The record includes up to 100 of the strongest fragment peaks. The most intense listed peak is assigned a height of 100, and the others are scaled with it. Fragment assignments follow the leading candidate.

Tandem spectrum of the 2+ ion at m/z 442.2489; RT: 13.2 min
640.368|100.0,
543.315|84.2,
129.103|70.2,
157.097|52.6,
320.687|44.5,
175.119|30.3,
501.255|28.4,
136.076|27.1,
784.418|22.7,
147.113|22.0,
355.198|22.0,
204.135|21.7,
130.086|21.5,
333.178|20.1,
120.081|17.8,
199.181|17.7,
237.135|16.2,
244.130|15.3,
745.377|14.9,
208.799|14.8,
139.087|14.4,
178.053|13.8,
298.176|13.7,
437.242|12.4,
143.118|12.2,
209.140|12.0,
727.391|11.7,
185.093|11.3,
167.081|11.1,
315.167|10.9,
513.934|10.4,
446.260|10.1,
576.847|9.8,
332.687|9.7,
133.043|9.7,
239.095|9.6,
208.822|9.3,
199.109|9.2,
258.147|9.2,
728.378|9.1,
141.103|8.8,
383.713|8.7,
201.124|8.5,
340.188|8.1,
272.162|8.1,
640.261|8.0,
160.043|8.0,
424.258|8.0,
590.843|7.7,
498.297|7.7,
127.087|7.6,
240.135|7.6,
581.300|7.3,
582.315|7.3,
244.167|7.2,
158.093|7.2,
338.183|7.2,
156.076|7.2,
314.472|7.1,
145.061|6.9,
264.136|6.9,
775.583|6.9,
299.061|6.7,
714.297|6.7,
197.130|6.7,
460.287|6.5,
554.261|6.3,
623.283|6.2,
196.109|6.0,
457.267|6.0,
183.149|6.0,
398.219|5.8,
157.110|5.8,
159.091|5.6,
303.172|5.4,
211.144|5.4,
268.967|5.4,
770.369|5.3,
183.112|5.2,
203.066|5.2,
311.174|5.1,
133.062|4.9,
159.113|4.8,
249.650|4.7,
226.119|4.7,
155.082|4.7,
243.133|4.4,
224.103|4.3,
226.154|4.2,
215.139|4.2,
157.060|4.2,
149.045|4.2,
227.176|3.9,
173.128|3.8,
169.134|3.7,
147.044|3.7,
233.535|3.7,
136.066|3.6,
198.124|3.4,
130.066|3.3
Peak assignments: [(147.113, "y1"), (333.178, "y2"), (446.260, "y3"), (543.315, "y4"), (272.162, "y4++"), (640.368, "y5"), (320.687, "y5++"), (727.391, "y6"), (784.418, "y7"), (157.097, "b2"), (244.130, "b3"), (130.086, "y1-NH3"), (315.167, "y2-H2O"), (355.198, "y6-H2O++"), (383.713, "y7-H2O++"), (139.087, "b2-H2O"), (226.119, "b3-H2O"), (129.103, "a2"), (145.061, "GS internal"), (167.081, "SP-H2O internal"), (183.149, "PL-CO internal"), (185.093, "SP internal"), (211.144, "PL internal")]
Sequence: VGSPPLE(cam)K
Match confidence: 75%
Other candidates: none of these, 25%
Precursor neutral mass: 882.483 Da

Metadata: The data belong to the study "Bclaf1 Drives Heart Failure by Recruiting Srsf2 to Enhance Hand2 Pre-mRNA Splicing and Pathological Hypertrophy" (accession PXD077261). Biological source: Mus musculus. Protein digestion was performed with trypsin. Tandem mass spectra were obtained on Q Exactive by means of HCD fragmentation.